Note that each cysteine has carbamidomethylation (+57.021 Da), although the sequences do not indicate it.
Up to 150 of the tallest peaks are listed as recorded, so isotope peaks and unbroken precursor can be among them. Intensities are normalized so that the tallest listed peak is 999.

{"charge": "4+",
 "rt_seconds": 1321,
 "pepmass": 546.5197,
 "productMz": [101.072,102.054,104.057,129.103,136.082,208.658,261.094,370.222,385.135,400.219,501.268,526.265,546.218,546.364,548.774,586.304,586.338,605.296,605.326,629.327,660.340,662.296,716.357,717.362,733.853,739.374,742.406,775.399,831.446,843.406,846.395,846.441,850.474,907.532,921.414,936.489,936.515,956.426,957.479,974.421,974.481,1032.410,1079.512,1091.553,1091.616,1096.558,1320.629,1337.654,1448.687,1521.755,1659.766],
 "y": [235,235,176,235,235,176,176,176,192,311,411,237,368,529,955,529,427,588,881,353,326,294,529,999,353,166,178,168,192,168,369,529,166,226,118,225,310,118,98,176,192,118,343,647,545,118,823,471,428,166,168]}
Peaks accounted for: 400.219 y3 | 501.268 y4 | 629.327 y5 | 742.406 y6 | 936.489 y8 | 1096.558 y9 | 548.774 y9²⁺ | 605.326 y10²⁺ | 1337.654 y11 | 733.853 y12²⁺ | 605.296 y15³⁺ | 586.304 b5 | 717.362 b6 | 846.395 b7 | 974.481 b8 | 1079.512 y9-NH3 | 1320.629 y11-NH3 | 660.340 y11-H2O²⁺ | 1448.687 y12-H2O | 956.426 b8-H2O | 101.072 Imm-Q | 102.054 Imm-E
Proposed peptides: {"KLQTDMEQLCGHLQTPQR": "high"}
Formula: C90H151N29O30S2 | Calculated mass: 2182.0623 Da | Precursor error: -5.8 ppm | Cleavages seen: 11 of 17 | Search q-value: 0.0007 | Measured neutral mass: 2182.050 Da

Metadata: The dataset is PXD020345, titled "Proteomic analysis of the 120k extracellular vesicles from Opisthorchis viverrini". The analysed material came from Opisthorchis viverrini. Experimental condition: material: 120k extracellular vesicles from adult worm excretory/secretory products; medium: RPMI 1640 with 1% glucose; extract: intravesicular cargo proteins (sonication release); fraction: gel slice 2. The proteins were cleaved with trypsin. Measured on TripleTOF 6600.